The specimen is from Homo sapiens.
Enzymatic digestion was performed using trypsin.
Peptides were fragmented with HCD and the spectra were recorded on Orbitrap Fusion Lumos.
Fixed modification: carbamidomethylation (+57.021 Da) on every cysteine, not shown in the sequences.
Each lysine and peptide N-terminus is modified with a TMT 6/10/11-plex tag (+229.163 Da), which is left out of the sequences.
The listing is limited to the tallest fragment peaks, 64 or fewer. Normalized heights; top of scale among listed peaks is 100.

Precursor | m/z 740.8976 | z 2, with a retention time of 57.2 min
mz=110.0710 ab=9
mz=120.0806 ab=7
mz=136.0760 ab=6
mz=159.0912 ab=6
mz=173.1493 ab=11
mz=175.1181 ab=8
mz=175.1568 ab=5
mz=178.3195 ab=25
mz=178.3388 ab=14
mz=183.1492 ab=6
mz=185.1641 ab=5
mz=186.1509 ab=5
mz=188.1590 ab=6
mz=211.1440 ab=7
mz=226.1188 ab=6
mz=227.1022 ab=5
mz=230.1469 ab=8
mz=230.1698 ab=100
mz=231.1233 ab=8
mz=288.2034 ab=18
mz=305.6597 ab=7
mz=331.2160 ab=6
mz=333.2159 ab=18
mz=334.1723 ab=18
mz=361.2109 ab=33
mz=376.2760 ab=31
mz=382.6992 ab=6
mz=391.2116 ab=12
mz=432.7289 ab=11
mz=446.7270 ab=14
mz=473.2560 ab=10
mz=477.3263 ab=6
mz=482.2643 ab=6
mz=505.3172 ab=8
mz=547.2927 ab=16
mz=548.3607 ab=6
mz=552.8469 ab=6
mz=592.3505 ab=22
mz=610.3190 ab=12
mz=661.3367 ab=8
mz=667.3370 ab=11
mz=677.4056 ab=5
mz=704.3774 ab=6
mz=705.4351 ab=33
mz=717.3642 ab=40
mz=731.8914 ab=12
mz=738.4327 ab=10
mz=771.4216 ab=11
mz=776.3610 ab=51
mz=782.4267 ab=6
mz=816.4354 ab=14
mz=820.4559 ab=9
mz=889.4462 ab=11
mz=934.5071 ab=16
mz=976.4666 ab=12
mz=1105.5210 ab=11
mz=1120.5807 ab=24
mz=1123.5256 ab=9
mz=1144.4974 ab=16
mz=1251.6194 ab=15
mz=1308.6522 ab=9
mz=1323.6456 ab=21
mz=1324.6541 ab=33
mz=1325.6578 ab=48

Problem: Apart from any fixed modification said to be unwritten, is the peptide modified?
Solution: The answer is no.

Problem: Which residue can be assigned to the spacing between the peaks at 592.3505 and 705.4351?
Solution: The spacing of 113.0846 matches leucine or isoleucine (L/I), whose residue mass is 113.0841.

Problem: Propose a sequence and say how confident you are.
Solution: MWNDLSEK (confidence 0.99)

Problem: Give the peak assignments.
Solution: imm. W at 159.0912, cleaved tag at 230.1698, a1 at 333.2159, b1 at 361.2109, y1 at 376.2760, y2 at 505.3172, b2 at 547.2927, y3 at 592.3505, b3 at 661.3367, y4 at 705.4351, precursor-H2O++ at 731.8914, b4 at 776.3610, y5 at 820.4559, b5 at 889.4462, y6 at 934.5071, b6 at 976.4666, b7 at 1105.5210, y7 at 1120.5807

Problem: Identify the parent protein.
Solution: Nucleolar transcription factor 1 (UBTF, P17480), residues 444 to 451.

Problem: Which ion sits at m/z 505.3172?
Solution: That's y2 at m/z 505.3172, in other words the last 2 residues (EK), charge 1+.

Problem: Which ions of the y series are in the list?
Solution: y1, y2, y3, y4, y5, y6 and y7.